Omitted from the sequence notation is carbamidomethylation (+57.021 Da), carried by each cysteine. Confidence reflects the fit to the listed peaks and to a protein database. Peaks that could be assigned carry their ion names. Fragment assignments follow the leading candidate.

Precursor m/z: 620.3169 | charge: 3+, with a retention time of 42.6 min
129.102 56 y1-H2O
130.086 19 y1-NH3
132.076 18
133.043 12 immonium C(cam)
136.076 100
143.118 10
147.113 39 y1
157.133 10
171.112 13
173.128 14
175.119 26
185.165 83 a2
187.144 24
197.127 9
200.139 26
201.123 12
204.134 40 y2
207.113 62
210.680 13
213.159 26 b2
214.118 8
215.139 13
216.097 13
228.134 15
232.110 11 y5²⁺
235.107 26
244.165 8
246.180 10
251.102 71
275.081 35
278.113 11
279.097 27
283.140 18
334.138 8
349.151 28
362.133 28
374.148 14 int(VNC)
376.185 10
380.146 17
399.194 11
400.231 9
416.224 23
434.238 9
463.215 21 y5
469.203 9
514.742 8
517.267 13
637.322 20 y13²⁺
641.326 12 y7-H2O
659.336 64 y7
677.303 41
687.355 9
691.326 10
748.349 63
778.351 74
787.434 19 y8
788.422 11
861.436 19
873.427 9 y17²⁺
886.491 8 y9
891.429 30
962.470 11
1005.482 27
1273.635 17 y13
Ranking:
#1 IVNCVGDNTVKPVGSDGK (confidence 0.99)
Modifications: only the fixed ones; Molecular formula: C77H131N23O28S; Precursor error: +1.8 ppm; Share of listed intensity explained: 31%; Backbone bonds with an ion: 9 of 17; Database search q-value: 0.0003; Neutral mass: 1857.929 Da; Residues whose order the peaks leave open: N3-V5, G6-T9, P12-V13, G14-D16

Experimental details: Fecal proteins reduced (DTT), alkylated (iodoacetamide), SP3 bead clean-up, trypsin digestion, two peptide elution fractions; nanoLC on Acclaim PepMap C18 coupled via TriVersa NanoMate to Q Exactive HF, full MS 350-1550 m/z at 120,000 resolution, label-free. The digesting enzyme was trypsin. Measured on Q Exactive HF.